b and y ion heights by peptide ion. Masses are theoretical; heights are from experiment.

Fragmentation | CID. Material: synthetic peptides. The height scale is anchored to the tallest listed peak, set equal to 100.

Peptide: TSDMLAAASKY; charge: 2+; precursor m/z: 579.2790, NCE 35
182.08  30 (y1) | 189.09  3 (b2) | 270.14  1 (y5^2) | 304.11  7 (b3) |
310.18  15 (y2) | 362.21  1 (y7^2) | 397.21  29 (y3) | 435.15  8 (b4) |
468.25  30 (y4) | 485.24  2 (y9^2) | 488.74  48 (b10^2) | 528.76  1 (y10^2) |
539.28  32 (y5) | 548.24  37 (b5) | 610.32  42 (y6) | 619.28  41 (b6) |
690.31  29 (b7) | 723.40  15 (y7) | 761.35  31 (b8) | 848.38  29 (b9) |
854.44  7 (y8) | 969.47  18 (y9) | 976.48  100 (b10) | 1056.50  1 (y10)

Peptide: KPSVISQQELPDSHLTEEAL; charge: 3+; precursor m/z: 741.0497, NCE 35
226.15  1 (b2) | 313.19  1 (b3) | 332.18  2 (y3) | 406.71  1 (y7^2) |
412.26  3 (b4) | 434.75  1 (b8^2) | 450.23  1 (y8^2) | 461.22  1 (y4) |
499.27  2 (b9^2) | 525.34  4 (b5) | 555.81  10 (b10^2) | 556.27  18 (y10^2) |
562.27  1 (y5) | 612.37  6 (b6) | 612.81  6 (y11^2) | 661.85  4 (b12^2) |
677.33  2 (y12^2) | 705.37  3 (b13^2) | 805.39  1 (y14^2) | 812.41  1 (y7) |
830.44  3 (b15^2) | 848.90  1 (y15^2) | 868.49  2 (b8) | 880.96  19 (b16^2) |
899.45  1 (y8) | 905.45  1 (y16^2) | 945.48  22 (b17^2) | 954.98  1 (y17^2) |
997.53  6 (b9) | 998.50  3 (y18^2) | 1010.01  100 (b18^2) | 1014.47  1 (y9) |
1045.52  74 (b19^2) | 1047.02  52 (y19^2) | 1110.62  6 (b10) | 1111.53  20 (y10) |
1207.67  1 (b11) | 1224.61  2 (y11) | 1353.65  1 (y12)

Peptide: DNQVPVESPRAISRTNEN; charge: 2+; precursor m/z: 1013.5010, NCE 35
358.14  2 (b3) | 376.15  1 (y3) | 457.20  2 (b4) | 477.19  1 (y4) |
530.78  1 (y9^2) | 554.26  1 (b5) | 561.78  1 (b10^2) | 579.30  1 (y10^2) |
597.30  1 (b11^2) | 622.82  9 (y11^2) | 633.30  1 (y5) | 653.33  1 (b6) |
653.84  1 (b12^2) | 687.34  1 (y12^2) | 697.36  1 (b13^2) | 720.33  1 (y6) |
775.41  2 (b14^2) | 782.37  1 (b7) | 785.40  3 (y14^2) | 825.93  1 (b15^2) |
833.41  1 (y7) | 834.94  3 (y15^2) | 869.40  1 (b8) | 882.95  2 (b16^2) |
898.97  4 (y16^2) | 904.45  2 (y8) | 947.47  92 (b17^2) | 955.99  100 (y17^2) |
966.45  1 (b9) | 1060.55  1 (y9) | 1122.55  1 (b10) | 1157.60  1 (y10) |
1193.59  1 (b11) | 1244.63  3 (y11) | 1306.68  1 (b12) | 1373.68  1 (y12) |
1393.71  1 (b13) | 1569.80  1 (y14) | 1650.86  1 (b15) | 1668.87  1 (y15) |
1796.92  1 (y16)

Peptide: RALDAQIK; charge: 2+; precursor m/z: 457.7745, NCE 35
147.11  18 (y1) | 228.15  5 (b2) | 228.63  5 (b4^2) | 230.15  1 (y4^2) |
260.20  37 (y2) | 264.15  3 (b5^2) | 287.66  1 (y5^2) | 328.18  5 (b6^2) |
341.23  9 (b3) | 344.21  3 (y6^2) | 379.72  6 (y7^2) | 388.26  3 (y3) |
459.29  1 (y4) | 527.29  13 (b5) | 574.32  5 (y5) | 655.35  100 (b6) |
687.40  6 (y6) | 758.44  5 (y7) | 768.44  73 (b7)

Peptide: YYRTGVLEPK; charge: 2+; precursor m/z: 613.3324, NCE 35
244.17  31 (y2) | 293.18  1 (y5^2) | 321.16  1 (b5^2) | 321.69  1 (y6^2) |
327.13  1 (b2) | 370.69  1 (b6^2) | 372.22  1 (y7^2) | 373.21  1 (y3) |
427.23  1 (b7^2) | 450.27  1 (y8^2) | 483.24  5 (b3) | 486.29  2 (y4) |
491.75  1 (b8^2) | 531.80  1 (y9^2) | 540.28  2 (b9^2) | 585.36  5 (y5) |
641.30  1 (b5) | 642.38  1 (y6) | 740.37  6 (b6) | 743.43  3 (y7) |
853.46  11 (b7) | 899.53  1 (y8) | 982.50  100 (b8) | 1062.59  1 (y9) |
1079.55  1 (b9)

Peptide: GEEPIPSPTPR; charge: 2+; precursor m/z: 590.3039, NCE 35
175.12  1 (y1) | 187.07  5 (b2) | 272.17  3 (y2) | 279.16  1 (y5^2) |
316.11  9 (b3) | 327.68  7 (y6^2) | 373.22  1 (y3) | 384.22  2 (y7^2) |
413.17  2 (b4) | 432.75  27 (y8^2) | 470.27  8 (y4) | 497.27  14 (y9^2) |
526.25  52 (b5) | 557.30  3 (y5) | 561.79  1 (y10^2) | 623.30  2 (b6) |
654.36  100 (y6) | 710.34  5 (b7) | 767.44  2 (y7) | 807.39  1 (b8) |
864.49  48 (y8) | 908.44  3 (b9) | 993.54  1 (y9) | 1005.49  1 (b10)

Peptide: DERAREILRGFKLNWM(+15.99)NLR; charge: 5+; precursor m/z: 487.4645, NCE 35
144.61  1 (y2^2) | 175.12  8 (y1) | 201.63  2 (y3^2) | 210.11  1 (b5^3) |
245.08  1 (b2) | 253.12  3 (b6^3) | 275.14  1 (y4^2) | 288.20  12 (y2) |
314.66  6 (b5^2) | 328.51  2 (b8^3) | 364.20  3 (y8^3) | 379.18  3 (b6^2) |
399.55  2 (b10^3) | 401.18  3 (b3) | 402.25  58 (y3) | 413.22  2 (y9^3) |
425.21  1 (y6^2) | 432.23  11 (y10^3) | 435.73  8 (b7^2) | 448.58  39 (b11^3) |
472.22  100 (b4) | 484.26  1 (y11^3) | 491.28  9 (b12^3) | 521.96  7 (y12^3) |
528.97  47 (b13^3) | 545.79  3 (y8^2) | 549.28  30 (y4) | 559.65  8 (y13^3) |
570.32  17 (b9^2) | 598.83  4 (b10^2) | 602.67  7 (y14^3) | 628.32  1 (b5) |
629.01  18 (b15^3) | 647.84  5 (y10^2) | 654.70  2 (y15^3) | 672.36  7 (b11^2) |
678.02  4 (b16^3) | 678.38  4 (y16^3) | 716.04  4 (b17^3) | 725.89  1 (y11^2) |
730.41  1 (y17^3) | 735.36  7 (y5) | 736.41  5 (b12^2) | 753.73  1 (b18^3) |
757.36  1 (b6) | 773.43  1 (y18^3) | 782.43  1 (y12^2) | 792.95  1 (b13^2) |
849.40  1 (y6) | 870.44  1 (b7) | 903.50  1 (y14^2) | 962.49  1 (y7) |
981.55  1 (y15^2) | 983.53  1 (b8) | 1017.06  1 (y16^2) | 1073.55  1 (b17^2) |
1090.58  1 (y8) | 1130.09  1 (b18^2)

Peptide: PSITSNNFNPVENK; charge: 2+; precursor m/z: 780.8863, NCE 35
261.16  18 (y2) | 298.18  5 (b3) | 390.20  17 (y3) | 399.22  8 (b4) |
424.22  1 (y7^2) | 481.24  1 (y8^2) | 486.26  2 (b5) | 489.27  6 (y4) |
538.26  1 (y9^2) | 581.78  1 (y10^2) | 586.32  100 (y5) | 600.30  4 (b6) |
632.30  5 (y11^2) | 688.84  8 (y12^2) | 700.36  53 (y6) | 714.34  7 (b7) |
732.36  3 (y13^2) | 847.43  33 (y7) | 861.41  8 (b8) | 961.47  24 (y8) |
975.45  37 (b9) | 1072.51  2 (b10) | 1075.52  30 (y9) | 1162.55  51 (y10) |
1171.57  21 (b11) | 1263.60  46 (y11) | 1300.62  22 (b12) | 1376.68  5 (y12) |
1414.66  7 (b13) | 1463.71  3 (y13)

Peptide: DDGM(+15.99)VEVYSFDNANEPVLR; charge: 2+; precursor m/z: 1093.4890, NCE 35
387.27  1 (y3) | 435.12  4 (b4) | 484.32  46 (y4) | 514.26  1 (y9^2) |
534.19  7 (b5) | 613.37  14 (y5) | 631.31  1 (y11^2) | 663.23  10 (b6) |
727.41  19 (y6) | 762.30  28 (b7) | 762.38  28 (y13^2) | 798.45  13 (y7) |
876.43  2 (y15^2) | 912.49  22 (y8) | 925.36  33 (b8) | 949.95  2 (y16^2) |
978.46  16 (y17^2) | 1012.39  14 (b9) | 1027.52  55 (y9) | 1035.98  4 (y18^2) |
1159.46  9 (b10) | 1174.59  30 (y10) | 1261.62  98 (y11) | 1274.49  8 (b11) |
1388.53  6 (b12) | 1424.68  100 (y12) | 1459.57  12 (b13) | 1523.75  31 (y13) |
1573.61  4 (b14) | 1652.79  24 (y14) | 1702.65  30 (b15) | 1751.86  6 (y15) |
1898.77  4 (b17) | 1898.90  4 (y16)

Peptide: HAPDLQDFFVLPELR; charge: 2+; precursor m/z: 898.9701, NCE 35
288.20  8 (y2) | 389.18  1 (b7^2) | 417.25  1 (y3) | 421.18  3 (b4) |
437.26  6 (y7^2) | 514.30  39 (y4) | 534.27  3 (b5) | 536.25  2 (b9^2) |
568.31  4 (y9^2) | 627.38  26 (y5) | 632.34  1 (y10^2) | 642.32  2 (b11^2) |
662.33  5 (b6) | 690.85  1 (b12^2) | 726.45  15 (y6) | 746.40  2 (y12^2) |
755.37  5 (b13^2) | 777.35  25 (b7) | 794.92  36 (y13^2) | 811.91  4 (b14^2) |
830.44  13 (y14^2) | 873.52  15 (y7) | 924.42  6 (b8) | 1020.59  38 (y8) |
1071.49  6 (b9) | 1135.61  17 (y9) | 1170.56  17 (b10) | 1263.67  14 (y10) |
1283.64  24 (b11) | 1376.76  10 (y11) | 1380.69  1 (b12) | 1491.78  3 (y12) |
1509.74  10 (b13) | 1588.84  100 (y13) | 1622.82  4 (b14) | 1659.87  2 (y14)